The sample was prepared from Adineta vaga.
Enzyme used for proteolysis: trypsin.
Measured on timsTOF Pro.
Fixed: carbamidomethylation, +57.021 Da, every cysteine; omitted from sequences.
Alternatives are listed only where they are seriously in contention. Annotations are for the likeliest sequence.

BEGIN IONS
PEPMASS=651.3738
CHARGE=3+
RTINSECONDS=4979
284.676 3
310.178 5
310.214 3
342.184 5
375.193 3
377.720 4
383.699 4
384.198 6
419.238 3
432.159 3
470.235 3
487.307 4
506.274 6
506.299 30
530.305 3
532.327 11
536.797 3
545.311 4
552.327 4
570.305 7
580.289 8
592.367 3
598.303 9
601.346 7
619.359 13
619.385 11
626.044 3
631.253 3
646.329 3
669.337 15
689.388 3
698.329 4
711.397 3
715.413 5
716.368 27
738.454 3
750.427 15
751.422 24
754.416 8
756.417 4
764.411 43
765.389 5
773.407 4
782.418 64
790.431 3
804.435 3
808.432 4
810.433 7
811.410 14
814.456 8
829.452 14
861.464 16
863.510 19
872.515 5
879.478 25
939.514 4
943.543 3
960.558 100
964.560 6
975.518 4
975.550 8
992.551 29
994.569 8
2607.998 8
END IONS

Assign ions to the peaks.
y2+ 310.178; y4+ 506.299; y5+ 619.385; y6+ 750.427; y7+ 863.510; y8+ 960.558; b4+ 419.238; b5+ 532.327; b6+ 619.359; b7+ 782.418; b8+ 879.478; b10++ 545.311; y8-NH3+ 943.543; b6-H2O+ 601.346; b7-H2O+ 764.411; b8-H2O+ 861.464; internal-LPV 310.214; internal-PIM 342.184; internal-PLPIM 552.327; internal-PHLSY 598.303

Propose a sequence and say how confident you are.
IAPHLSYPLPIMLPVYK (confidence 99%)
Likely also present: MGQVAPNLAMLIGEQVGAR, charge 3, m/z 652.34; its peaks: y5+ 530.305; b7+ 698.329; y7+ 716.368; y8+ 829.452